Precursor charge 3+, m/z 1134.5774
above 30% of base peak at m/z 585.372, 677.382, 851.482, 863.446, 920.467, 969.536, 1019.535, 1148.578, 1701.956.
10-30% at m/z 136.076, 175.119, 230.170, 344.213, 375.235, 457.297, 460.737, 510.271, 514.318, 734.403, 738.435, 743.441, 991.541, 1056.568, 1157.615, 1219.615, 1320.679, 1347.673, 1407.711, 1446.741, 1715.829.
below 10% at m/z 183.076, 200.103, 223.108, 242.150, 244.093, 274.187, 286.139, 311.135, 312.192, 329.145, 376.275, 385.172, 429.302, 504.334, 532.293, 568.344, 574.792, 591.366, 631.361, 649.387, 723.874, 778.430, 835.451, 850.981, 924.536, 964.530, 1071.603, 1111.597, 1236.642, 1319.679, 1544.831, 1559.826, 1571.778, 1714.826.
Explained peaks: y1 +R = 175.119, y2 +V = 274.187, y3 +T = 375.235, y5 +PI = 585.372, y7 +GT = 743.441, y9 +PE = 969.536, y10 +S = 1056.568, y11 +T = 1157.615, y12 +Y = 1320.679, y13 +S = 1407.711, y16 +GSY = 1714.826, b1 +[+229.1629]-N = 344.213, b2 +L = 457.297, b3 +G = 514.318, b4 +Y = 677.382, b5 +G = 734.403, b6 +E = 863.446, b7 +G = 920.467, b8 +V = 1019.535, b9 +E = 1148.578, b10 +A = 1219.615, b11 +Q = 1347.673, b12 +V = 1446.741, b13 +I = 1559.826, y5-NH3 = 568.344, a2 = 429.302, a4 = 649.387, a6 = 835.451, a8 = 991.541, a11 = 1319.679, AQ internal = 200.103, IQ internal = 242.150, GEG internal = 244.093, EGV internal = 286.139, EAQ-H2O internal = 311.135, TPI internal = 312.192, EAQ internal = 329.145, PEGT internal = 385.172, imm(Y) = 136.076, whole tag = 230.170, y16 iso1 = 1715.829
Peptide: [+229.1629]-NLGYGEGVEAQVIQGSYSYTSPEGTPITVR
Chance of being right: 0.99
PTMs: a TMT 6/10/11-plex tag on the N-terminus; Molecular formula: C147[13C]4H234N37[15N]O51; Monoisotopic mass: 3400.6990 Da; Matched intensity: 70%; Bonds covered: 24 of 29; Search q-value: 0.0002; Source protein: Cuticular protein 47Ee (Cpr47Ee, A1Z8H6); Taxon: Drosophila melanogaster; Precursor neutral mass: 3400.710 Da; Order not shown by the fragments: G15-Y17, P22-E23, G24-T25, P26-I27

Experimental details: Sampled organism(s): Drosophila melanogaster. Conditions of this sample: run type: fraction series; strain: w1118; material: thorax (skeletal muscle), male; mixed conditions: age 1 week and 8 weeks; fraction: 13. Digestion protease: trypsin. Instrument = Orbitrap Fusion; fragmentation = HCD.